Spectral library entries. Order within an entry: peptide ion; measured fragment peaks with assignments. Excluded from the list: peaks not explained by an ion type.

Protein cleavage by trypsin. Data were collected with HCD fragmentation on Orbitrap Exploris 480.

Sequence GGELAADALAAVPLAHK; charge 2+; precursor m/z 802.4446
110.071|24 = immonium H
115.050|16 = b2
129.102|32 = y1-H2O
147.113|15 = y1
185.129|9 = int LA
187.071|8 = int GE
243.134|12 = int EL
244.093|40 = b3
266.162|8 = y2-H2O
284.173|20 = y2
355.210|10 = y3
357.177|18 = b4
371.193|8 = int GELA
400.219|12 = a5
419.240|10 = int PLAH
428.215|19 = b5
499.251|11 = b6
565.346|100 = y5
614.277|8 = b7
664.415|17 = y6
685.317|12 = b8
735.451|27 = y7
806.488|44 = y8
919.572|29 = y9
990.609|19 = y10
1105.639|28 = y11
1176.675|32 = y12
1247.714|19 = y13
Posterior probability: 0.99

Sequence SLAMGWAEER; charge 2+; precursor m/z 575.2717
173.128|76 = a2
175.119|35 = y1
183.113|19 = b2-H2O
201.123|100 = b2
272.161|19 = b3
504.240|13 = y4
747.342|47 = y6
878.382|24 = y7
949.419|68 = y8
Posterior probability: 0.99

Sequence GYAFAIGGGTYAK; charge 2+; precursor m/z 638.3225
120.081|62 = immonium F
129.102|100 = y1-H2O
130.086|19 = y1-NH3
136.076|90 = immonium Y
147.113|32 = y1
193.097|25 = a2
201.123|72 = y2-NH3
221.092|21 = b2
292.129|19 = b3
653.325|31 = y7
766.410|18 = y8
837.447|18 = y9
Posterior probability: 0.99

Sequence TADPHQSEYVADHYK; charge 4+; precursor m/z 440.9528
110.071|53 = immonium H
129.102|66 = y1-H2O
130.086|18 = y1-NH3
136.076|100 = immonium Y
145.097|39 = a2
147.113|30 = y1
173.092|19 = b2
187.072|7 = int AD
235.120|15 = int PH
253.094|7 = int DH
288.119|8 = b3
301.130|14 = int HY
324.131|16 = int ADH
363.179|7 = int PHQ
447.235|14 = y3
487.194|8 = int ADHY
562.264|11 = y4
579.250|16 = int PHQSE
615.289|7 = y5-H2O
633.299|47 = y5
732.367|18 = y6
742.316|10 = int PHQSEY
Posterior probability: 0.99

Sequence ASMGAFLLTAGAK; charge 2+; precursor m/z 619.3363
120.081|95 = immonium F
129.102|56 = y1-H2O
130.086|18 = y1-NH3
131.081|21 = a2
147.113|35 = y1
159.076|23 = b2
189.070|19 = int MG
201.123|26 = y2-NH3
233.165|27 = int FL-CO
260.107|22 = int MGA
261.160|29 = int FL
275.172|23 = y3
346.208|27 = y4
447.256|50 = y5
560.341|53 = y6
673.424|56 = y7
820.493|69 = y8
891.529|26 = y9
948.551|100 = y10
1079.591|15 = y11
Posterior probability: 0.99